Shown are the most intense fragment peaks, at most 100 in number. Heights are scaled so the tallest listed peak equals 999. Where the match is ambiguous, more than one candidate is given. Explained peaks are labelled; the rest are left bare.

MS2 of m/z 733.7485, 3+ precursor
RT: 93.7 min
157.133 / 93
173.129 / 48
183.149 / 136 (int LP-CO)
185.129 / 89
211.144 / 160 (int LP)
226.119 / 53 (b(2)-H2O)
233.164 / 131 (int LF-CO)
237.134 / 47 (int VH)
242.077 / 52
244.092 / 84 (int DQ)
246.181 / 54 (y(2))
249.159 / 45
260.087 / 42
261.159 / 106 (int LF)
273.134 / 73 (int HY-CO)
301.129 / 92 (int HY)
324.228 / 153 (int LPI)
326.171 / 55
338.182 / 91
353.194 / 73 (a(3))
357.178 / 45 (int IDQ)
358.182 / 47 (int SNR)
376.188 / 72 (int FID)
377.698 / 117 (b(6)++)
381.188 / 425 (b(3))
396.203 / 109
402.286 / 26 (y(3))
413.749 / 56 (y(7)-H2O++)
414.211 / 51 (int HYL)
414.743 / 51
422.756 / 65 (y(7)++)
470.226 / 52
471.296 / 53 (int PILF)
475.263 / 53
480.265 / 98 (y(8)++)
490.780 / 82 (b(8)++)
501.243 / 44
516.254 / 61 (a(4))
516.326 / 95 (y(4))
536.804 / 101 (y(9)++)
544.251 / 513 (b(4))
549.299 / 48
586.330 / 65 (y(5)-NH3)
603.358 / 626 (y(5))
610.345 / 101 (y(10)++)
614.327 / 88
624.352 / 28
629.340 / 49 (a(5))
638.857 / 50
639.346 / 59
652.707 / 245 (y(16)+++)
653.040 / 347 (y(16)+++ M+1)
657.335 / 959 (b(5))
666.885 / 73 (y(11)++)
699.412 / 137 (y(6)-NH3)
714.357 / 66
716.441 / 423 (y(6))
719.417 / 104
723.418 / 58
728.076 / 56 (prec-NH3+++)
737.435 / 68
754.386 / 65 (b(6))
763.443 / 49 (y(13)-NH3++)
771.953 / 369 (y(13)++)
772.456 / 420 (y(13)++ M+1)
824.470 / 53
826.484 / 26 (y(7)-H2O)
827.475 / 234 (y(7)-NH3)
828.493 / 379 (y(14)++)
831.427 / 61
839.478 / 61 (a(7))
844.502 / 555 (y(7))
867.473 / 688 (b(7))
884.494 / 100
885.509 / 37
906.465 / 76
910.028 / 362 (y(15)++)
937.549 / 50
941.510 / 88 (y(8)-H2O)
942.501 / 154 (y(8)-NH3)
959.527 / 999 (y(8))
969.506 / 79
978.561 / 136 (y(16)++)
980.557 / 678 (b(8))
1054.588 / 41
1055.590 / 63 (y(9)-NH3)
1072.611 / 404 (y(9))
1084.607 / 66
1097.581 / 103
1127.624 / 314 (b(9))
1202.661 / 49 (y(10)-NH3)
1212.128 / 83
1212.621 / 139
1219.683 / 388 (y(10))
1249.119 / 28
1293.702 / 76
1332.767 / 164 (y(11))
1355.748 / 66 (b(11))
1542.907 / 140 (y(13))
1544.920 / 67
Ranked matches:
  (carb)-TVHYLPILFIDQLSNRVK (99%)
Modifications: carbamylation on the N-terminus
Precursor mass error: +1.1 ppm
Share of listed intensity explained: 84%
Bond coverage: 15 of 17
Source protein: Lipid scramblase CLPTM1L (CLPTM1L, Q96KA5)
Residues: 206-223
Protein's organism: Homo sapiens
Precursor neutral mass: 2198.224 Da

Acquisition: Sample from Homo sapiens. Sample conditions: strain: U2OS; treatment: hydroxyurea; time: 24 h; extract: His10-SUMO-2 conjugate purification (denaturing). Digestion protease: trypsin. Precursor fragmentation: HCD.